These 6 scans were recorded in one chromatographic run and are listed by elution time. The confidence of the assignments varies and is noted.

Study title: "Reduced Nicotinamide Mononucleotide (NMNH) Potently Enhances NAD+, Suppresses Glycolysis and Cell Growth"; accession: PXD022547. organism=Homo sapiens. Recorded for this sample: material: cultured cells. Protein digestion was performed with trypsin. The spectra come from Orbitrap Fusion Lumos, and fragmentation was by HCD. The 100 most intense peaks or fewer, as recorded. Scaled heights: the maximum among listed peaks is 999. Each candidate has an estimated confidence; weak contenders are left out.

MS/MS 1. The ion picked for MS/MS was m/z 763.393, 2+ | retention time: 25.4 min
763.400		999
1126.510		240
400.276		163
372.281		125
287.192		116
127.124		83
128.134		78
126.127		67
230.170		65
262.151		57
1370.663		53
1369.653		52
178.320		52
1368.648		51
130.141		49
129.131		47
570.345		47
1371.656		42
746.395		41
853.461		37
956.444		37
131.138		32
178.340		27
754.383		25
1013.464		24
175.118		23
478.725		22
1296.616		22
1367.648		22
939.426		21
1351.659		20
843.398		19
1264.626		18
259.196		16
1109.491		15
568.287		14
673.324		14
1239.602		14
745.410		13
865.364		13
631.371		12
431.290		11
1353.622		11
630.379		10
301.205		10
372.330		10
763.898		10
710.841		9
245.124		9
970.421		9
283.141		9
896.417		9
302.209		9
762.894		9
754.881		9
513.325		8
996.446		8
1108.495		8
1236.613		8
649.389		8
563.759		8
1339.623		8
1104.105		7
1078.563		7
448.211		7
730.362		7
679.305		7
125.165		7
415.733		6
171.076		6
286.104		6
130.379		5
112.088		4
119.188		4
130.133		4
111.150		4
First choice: (tmt)-GLP(ox)GP(ox)P(ox)GPQGESR
Match confidence: favoured
Close rivals: n/a
Neutral mass: 1524.771 Da
Fragment ions:
112.088: immonium R-NH3
126.127: reporter
127.124: reporter
128.134: reporter
129.131: reporter
130.133: reporter
130.141: reporter
131.138: reporter
171.076: int. P(ox)G
175.118: y1
230.170: intact tag
245.124: y2-NH3
259.196: a1
262.151: y2
283.141: int. GPQ
287.192: b1
372.281: a2
400.276: b2
448.211: y4
478.725: y9²⁺
513.325: b3
563.759: y11²⁺
570.345: b4
673.324: y6
754.383: precursor-H2O²⁺
754.881: precursor-H2O²⁺ 13C
843.398: y8
853.461: b7
939.426: y9-NH3
956.444: y9
996.446: y10-NH3
1013.464: y10
1078.563: b9
1108.495: y11-H2O
1109.491: y11-NH3
1126.510: y11
1239.602: y12
1264.626: b11
1351.659: b12

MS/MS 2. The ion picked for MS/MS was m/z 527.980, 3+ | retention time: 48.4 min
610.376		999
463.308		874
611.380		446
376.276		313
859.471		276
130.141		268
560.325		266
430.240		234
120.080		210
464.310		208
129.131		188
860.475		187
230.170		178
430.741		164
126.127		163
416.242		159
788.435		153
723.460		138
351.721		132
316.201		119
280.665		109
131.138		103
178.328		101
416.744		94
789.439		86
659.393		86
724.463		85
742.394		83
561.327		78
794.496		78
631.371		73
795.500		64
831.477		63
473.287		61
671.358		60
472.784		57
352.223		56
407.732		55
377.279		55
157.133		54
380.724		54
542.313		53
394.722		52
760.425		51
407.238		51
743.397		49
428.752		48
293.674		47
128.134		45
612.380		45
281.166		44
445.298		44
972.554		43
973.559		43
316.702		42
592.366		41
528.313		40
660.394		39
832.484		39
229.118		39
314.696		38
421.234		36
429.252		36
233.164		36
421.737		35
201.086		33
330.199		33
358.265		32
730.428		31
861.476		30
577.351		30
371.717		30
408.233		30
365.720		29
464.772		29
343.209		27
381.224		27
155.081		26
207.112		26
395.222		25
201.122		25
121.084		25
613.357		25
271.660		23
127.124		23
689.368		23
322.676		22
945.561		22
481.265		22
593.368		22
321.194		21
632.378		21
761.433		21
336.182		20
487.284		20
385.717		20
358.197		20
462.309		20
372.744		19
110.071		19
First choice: K(tmt)SDVEAIFSK(tmt)
Match confidence: probable
Close rivals: (tmt)-KSDVEAIFSK(tmt) (outside chance)
The fragments leave the site open.
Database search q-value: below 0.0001 | Neutral mass: 1580.918 Da
Fragment ions (best match):
120.080: immonium F
121.084: immonium F 13C
126.127: reporter
127.124: reporter
128.134: reporter
129.131: reporter
130.141: reporter
131.138: reporter
201.086: int. EA
201.122: int. VE-CO
229.118: int. VE
230.170: intact tag
271.660: b3-H2O²⁺
280.665: b3²⁺
281.166: b3²⁺ 13C
321.194: b4-H2O²⁺
330.199: b4²⁺
358.265: y1-H2O
376.276: y1
377.279: y1 13C
385.717: b5-H2O²⁺
394.722: b5²⁺
395.222: b5²⁺ 13C
421.234: b6-H2O²⁺
421.737: b6-H2O²⁺ 13C
430.240: b6²⁺
430.741: b6²⁺ 13C
445.298: b2
463.308: y2
464.310: y2 13C
542.313: b3-H2O
560.325: b3
561.327: b3 13C
592.366: y3-H2O
593.368: y3-H2O 13C
610.376: y3
611.380: y3 13C
612.380: y3 13C2
659.393: b4
660.394: b4 13C
723.460: y4
724.463: y4 13C
788.435: b5
789.439: b5 13C
794.496: y5
795.500: y5 13C
831.477: a6
832.484: a6 13C
859.471: b6
860.475: b6 13C
861.476: b6 13C2
972.554: b7
973.559: b7 13C

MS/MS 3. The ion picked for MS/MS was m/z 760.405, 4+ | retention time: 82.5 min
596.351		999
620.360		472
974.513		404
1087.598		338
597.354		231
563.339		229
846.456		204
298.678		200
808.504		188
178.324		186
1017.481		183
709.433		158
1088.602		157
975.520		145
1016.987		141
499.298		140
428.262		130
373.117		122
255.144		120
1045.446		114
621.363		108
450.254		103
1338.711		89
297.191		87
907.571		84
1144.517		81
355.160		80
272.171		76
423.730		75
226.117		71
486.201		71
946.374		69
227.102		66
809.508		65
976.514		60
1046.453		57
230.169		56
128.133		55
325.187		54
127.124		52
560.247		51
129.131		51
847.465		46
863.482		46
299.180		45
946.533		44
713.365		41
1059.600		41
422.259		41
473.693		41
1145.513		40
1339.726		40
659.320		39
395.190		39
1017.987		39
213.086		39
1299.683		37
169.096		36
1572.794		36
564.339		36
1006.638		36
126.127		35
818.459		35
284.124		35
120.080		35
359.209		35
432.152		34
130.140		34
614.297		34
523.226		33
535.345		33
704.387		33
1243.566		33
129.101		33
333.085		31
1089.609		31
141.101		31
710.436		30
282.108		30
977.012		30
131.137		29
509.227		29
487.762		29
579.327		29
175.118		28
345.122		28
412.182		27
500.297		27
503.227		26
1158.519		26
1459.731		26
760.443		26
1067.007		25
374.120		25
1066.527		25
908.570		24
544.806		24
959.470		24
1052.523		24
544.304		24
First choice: GYLGPEQLPDC(cam)LK(tmt)GC(cam)DVVVIPAGVPR
Match confidence: probable
Close rivals: n/a
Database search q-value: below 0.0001 | Neutral mass: 3037.591 Da
Fragment ions:
126.127: reporter
127.124: reporter
128.133: reporter
129.131: reporter
130.140: reporter
131.137: reporter
175.118: y1
226.117: int. PAG
230.169: intact tag
255.144: y2-NH3
272.171: y2
284.124: int. GPE
298.678: y6²⁺
299.180: y6²⁺ 13C
325.187: int. PAGV
333.085: int. GC(cam)D
355.160: int. PEQ
373.117: int. PDC(cam)
374.120: int. PDC(cam) 13C
412.182: int. GPEQ
428.262: y4
432.152: int. GC(cam)DV
486.201: int. LPDC(cam)
499.298: y5
579.327: y6-NH3
596.351: y6
597.354: y6 13C
709.433: y7
710.436: y7 13C
808.504: y8
809.508: y8 13C
907.571: y9
908.570: y9 13C
959.470: b15²⁺
1006.638: y10
1016.987: b16²⁺
1017.481: b16²⁺ 13C
1017.987: b16²⁺ 13C2
1066.527: b17²⁺
1338.711: y13
1339.726: y13 13C

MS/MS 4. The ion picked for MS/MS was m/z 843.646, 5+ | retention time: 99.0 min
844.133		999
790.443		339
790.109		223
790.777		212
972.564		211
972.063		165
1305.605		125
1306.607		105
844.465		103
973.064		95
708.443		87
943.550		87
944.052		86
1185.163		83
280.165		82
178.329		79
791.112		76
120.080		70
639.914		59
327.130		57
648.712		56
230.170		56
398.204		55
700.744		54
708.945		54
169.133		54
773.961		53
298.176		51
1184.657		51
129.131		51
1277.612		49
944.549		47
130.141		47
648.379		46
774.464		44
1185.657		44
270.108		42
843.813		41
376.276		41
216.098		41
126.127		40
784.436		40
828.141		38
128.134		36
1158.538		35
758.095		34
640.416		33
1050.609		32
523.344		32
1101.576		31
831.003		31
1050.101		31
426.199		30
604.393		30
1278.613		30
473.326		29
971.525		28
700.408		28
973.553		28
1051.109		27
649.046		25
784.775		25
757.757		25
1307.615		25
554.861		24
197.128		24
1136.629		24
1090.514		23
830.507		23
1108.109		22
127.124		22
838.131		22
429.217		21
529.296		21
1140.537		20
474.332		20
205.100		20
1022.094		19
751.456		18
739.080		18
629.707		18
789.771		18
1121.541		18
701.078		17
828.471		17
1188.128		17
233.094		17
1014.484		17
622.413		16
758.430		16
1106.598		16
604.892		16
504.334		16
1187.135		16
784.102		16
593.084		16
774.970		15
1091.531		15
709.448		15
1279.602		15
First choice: SQAEDVRVEGSFPVTMLPGDGVGPELMHAVK(tmt)EVFK(tmt)
Match confidence: secure
Close rivals: n/a
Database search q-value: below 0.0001 | Neutral mass: 4213.194 Da
Fragment ions:
120.080: immonium F
126.127: reporter
127.124: reporter
128.134: reporter
129.131: reporter
130.141: reporter
169.133: int. PV-CO
197.128: int. PV
205.100: int. TM-CO
216.098: b2
230.170: intact tag
233.094: int. TM
270.108: b3-NH3
280.165: int. PVT-H2O
298.176: int. PVT
327.130: int. PGDG
376.276: y1
426.199: int. PGDGV
429.217: int. PVTM
523.344: y2
554.861: y5²⁺
604.393: y6²⁺
604.892: y6²⁺ 13C
622.413: y3
639.914: y7²⁺
640.416: y7²⁺ 13C
648.379: y13³⁺
648.712: y13³⁺ 13C
649.046: y13³⁺ 13C2
700.408: y15³⁺
700.744: y15³⁺ 13C
701.078: y15³⁺ 13C2
708.443: y8²⁺
708.945: y8²⁺ 13C
709.448: y8²⁺ 13C2
751.456: y4
757.757: y17³⁺
758.095: y17³⁺ 13C
758.430: y17³⁺ 13C2
773.961: y9²⁺
774.464: y9²⁺ 13C
774.970: y9²⁺ 13C2
790.109: y18³⁺
790.443: y18³⁺ 13C
790.777: y18³⁺ 13C2
791.112: y18³⁺ 13C3
830.507: y10²⁺
831.003: y10²⁺ 13C
943.550: y12²⁺
944.052: y12²⁺ 13C
944.549: y12²⁺ 13C2
972.063: y13²⁺
972.564: y13²⁺ 13C
973.064: y13²⁺ 13C2
1014.484: b9
1050.101: y15²⁺
1050.609: y15²⁺ 13C
1051.109: y15²⁺ 13C2
1140.537: b11-H2O
1158.538: b11
1184.657: y18²⁺
1185.163: y18²⁺ 13C
1185.657: y18²⁺ 13C2
1277.612: a12
1278.613: a12 13C
1305.605: b12
1306.607: b12 13C
1307.615: b12 13C2

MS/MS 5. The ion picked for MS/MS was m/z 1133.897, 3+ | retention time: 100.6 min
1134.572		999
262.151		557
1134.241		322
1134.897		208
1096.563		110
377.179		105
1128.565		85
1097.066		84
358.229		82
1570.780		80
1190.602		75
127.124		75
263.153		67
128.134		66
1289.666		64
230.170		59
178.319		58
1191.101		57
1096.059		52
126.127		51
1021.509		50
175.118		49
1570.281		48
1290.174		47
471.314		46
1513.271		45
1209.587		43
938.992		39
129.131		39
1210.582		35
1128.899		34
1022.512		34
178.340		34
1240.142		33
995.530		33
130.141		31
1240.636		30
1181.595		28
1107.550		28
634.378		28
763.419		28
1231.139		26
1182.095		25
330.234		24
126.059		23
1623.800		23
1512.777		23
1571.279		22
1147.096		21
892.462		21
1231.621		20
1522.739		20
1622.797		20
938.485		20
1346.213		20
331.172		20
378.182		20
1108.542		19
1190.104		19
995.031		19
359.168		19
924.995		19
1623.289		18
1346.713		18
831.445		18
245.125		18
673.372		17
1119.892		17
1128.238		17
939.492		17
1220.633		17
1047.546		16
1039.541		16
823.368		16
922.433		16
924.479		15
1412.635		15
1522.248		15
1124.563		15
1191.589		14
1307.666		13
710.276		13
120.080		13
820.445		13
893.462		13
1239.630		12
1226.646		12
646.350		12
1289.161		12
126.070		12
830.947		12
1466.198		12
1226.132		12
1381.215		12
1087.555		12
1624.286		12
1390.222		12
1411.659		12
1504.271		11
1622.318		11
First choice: (tmt)-QLYEEEIRELQSQISDTSVVLSMDN(deam)SR
Match confidence: probable
Close rivals: n/a
Neutral mass: 3398.669 Da
Fragment ions:
126.127: reporter
127.124: reporter
128.134: reporter
129.131: reporter
130.141: reporter
175.118: y1
230.170: intact tag
245.125: y2-NH3
262.151: y2
263.153: y2 13C
330.234: a1
358.229: b1
359.168: y3-H2O
377.179: y3
378.182: y3 13C
471.314: b2
634.378: b3
710.276: y6
763.419: b4
823.368: y7
830.947: b11²⁺
831.445: b11²⁺ 13C
892.462: b5
893.462: b5 13C
922.433: y8
938.485: b13²⁺
938.992: b13²⁺ 13C
939.492: b13²⁺ 13C2
995.031: b14²⁺
995.530: b14²⁺ 13C
1021.509: b6
1022.512: b6 13C
1087.555: b16-NH3²⁺
1096.059: b16²⁺
1096.563: b16²⁺ 13C
1097.066: b16²⁺ 13C2
1124.563: y20-H2O²⁺
1128.238: precursor-NH3³⁺
1181.595: b18-NH3²⁺
1182.095: b18-NH3²⁺ 13C
1190.104: b18²⁺
1209.587: y11
1210.582: y11 13C
1231.139: b19-NH3²⁺
1239.630: b19²⁺
1240.142: b19²⁺ 13C
1240.636: b19²⁺ 13C2
1289.161: b20²⁺
1411.659: y13

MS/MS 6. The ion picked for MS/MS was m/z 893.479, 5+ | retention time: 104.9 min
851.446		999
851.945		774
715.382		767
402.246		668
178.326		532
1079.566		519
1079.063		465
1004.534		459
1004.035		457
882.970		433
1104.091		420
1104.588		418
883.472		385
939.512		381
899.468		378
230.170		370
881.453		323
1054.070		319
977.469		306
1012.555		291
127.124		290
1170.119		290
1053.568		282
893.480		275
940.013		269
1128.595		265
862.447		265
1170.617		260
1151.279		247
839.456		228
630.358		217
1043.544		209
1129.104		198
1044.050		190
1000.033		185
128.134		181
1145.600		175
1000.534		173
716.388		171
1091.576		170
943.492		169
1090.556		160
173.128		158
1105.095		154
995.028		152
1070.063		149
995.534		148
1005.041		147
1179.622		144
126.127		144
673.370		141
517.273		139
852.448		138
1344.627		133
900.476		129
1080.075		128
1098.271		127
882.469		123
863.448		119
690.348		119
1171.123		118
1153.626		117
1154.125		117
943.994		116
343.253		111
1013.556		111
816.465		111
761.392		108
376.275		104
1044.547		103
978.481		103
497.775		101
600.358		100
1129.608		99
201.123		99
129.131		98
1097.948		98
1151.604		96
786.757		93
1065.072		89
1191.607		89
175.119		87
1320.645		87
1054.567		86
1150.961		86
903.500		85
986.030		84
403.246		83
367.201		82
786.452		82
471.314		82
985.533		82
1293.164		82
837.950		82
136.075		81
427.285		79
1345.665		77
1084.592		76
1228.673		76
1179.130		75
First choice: (tmt)-IQEDPSLC(cam)GDK(tmt)PSISAVTVELSK(tmt)ETLDTMLDGLGR as its M+1 isotope
Match confidence: secure
Close rivals: n/a
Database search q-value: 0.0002 | Neutral mass: 4462.359 Da (M+1 peak)
Fragment ions:
126.127: reporter
127.124: reporter
128.134: reporter
129.131: reporter
173.128: int. SL-CO
175.119: y1
201.123: int. SL
230.170: intact tag
343.253: b1
402.246: y4
403.246: y4 13C
471.314: b2
517.273: y5
600.358: b3
630.358: y6
690.348: int. C(cam)GDK(tmt)
715.382: b4
716.388: b4 13C
761.392: y7
839.456: y13²⁺
851.446: b11²⁺
851.945: b11²⁺ 13C
852.448: b11²⁺ 13C2
862.447: y8
863.448: y8 13C
881.453: b6-H2O
882.970: y14²⁺
883.472: y14²⁺ 13C
899.468: b6
900.476: b6 13C
939.512: y15²⁺
940.013: y15²⁺ 13C
943.492: b13²⁺
943.994: b13²⁺ 13C
977.469: y9
978.481: y9 13C
995.028: y16-H2O²⁺
995.534: y16-H2O²⁺ 13C
1000.033: b14²⁺
1000.534: b14²⁺ 13C
1004.035: y16²⁺
1004.534: y16²⁺ 13C
1005.041: y16²⁺ 13C2
1012.555: b7
1013.556: b7 13C
1043.544: b15²⁺
1044.050: b15²⁺ 13C
1044.547: b15²⁺ 13C2
1053.568: y17²⁺
1054.070: y17²⁺ 13C
1054.567: y17²⁺ 13C2
1070.063: b16-H2O²⁺
1079.063: b16²⁺
1079.566: b16²⁺ 13C
1080.075: b16²⁺ 13C2
1090.556: y10
1104.091: y18²⁺
1104.588: y18²⁺ 13C
1105.095: y18²⁺ 13C2
1128.595: b17²⁺
1129.104: b17²⁺ 13C
1129.608: b17²⁺ 13C2
1150.961: y28³⁺
1153.626: y19²⁺
1154.125: y19²⁺ 13C
1170.119: b18-H2O²⁺
1170.617: b18-H2O²⁺ 13C
1171.123: b18-H2O²⁺ 13C2
1179.130: b18²⁺
1179.622: b18²⁺ 13C
1191.607: y11
1228.673: b19²⁺
1293.164: b20²⁺
1320.645: y12
1344.627: b10